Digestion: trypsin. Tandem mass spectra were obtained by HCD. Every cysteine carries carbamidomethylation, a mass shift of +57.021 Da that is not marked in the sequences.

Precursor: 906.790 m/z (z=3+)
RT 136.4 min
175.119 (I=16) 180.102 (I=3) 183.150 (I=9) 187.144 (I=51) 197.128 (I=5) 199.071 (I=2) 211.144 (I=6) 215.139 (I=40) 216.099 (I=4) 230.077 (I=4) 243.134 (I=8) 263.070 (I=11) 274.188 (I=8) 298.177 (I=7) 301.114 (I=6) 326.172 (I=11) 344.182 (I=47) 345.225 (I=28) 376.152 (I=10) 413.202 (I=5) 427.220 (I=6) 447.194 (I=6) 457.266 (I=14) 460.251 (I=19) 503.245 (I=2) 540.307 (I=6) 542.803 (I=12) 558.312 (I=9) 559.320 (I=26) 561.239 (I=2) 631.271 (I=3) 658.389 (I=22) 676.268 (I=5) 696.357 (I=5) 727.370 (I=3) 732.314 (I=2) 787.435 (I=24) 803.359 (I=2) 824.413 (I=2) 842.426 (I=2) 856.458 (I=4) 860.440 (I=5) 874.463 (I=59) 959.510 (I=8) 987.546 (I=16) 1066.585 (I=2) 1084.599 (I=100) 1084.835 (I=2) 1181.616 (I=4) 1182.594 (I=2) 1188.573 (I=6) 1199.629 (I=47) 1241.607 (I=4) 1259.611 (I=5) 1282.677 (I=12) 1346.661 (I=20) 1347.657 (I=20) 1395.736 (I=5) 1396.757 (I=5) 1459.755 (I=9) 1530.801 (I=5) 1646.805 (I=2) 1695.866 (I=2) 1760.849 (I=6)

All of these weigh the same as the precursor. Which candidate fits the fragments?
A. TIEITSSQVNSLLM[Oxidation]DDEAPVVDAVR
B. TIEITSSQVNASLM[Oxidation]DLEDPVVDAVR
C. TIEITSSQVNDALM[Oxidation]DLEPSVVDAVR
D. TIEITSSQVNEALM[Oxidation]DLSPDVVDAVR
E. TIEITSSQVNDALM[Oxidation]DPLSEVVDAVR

Best fit: E
How many b and y ions match? 12 for A, 12 for B, 20 for C, 12 for D and 22 for E.

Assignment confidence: almost certain, 99%
Assigned peaks:
175.12: y1+
183.15: internal PL-CO
187.14: a2+
197.13: b2-H2O+
211.14: internal PL
215.14: b2+
216.10: internal SQ
230.08: internal ND
243.13: internal IE
263.07: internal M[Oxidation]D
274.19: y2+
298.18: internal PLS
301.11: internal NDA
326.17: b3-H2O+
344.18: b3+
345.23: y3+
376.15: internal LM[Oxidation]D
413.20: internal DPLS
427.22: internal PLSE
447.19: internal DALM[Oxidation]
457.27: b4+
460.25: y4+
540.31: b5-H2O+
542.80: y10++
558.31: b5+
559.32: y5+
658.39: y6+
787.44: y7+
842.43: b8-H2O+
856.46: y8-H2O+
860.44: b8+
874.46: y8+
959.51: b9+
987.55: y9+
1066.59: y10-H2O+
1084.60: y10+
1181.62: y11-H2O+
1182.59: y11-NH3+
1188.57: b11+
1199.63: y11+
1241.61: b12-H2O+
1259.61: b12+
1346.66: y12+
1347.66: y12+ isotope
1459.76: y13+
1695.87: y16-CH4SO+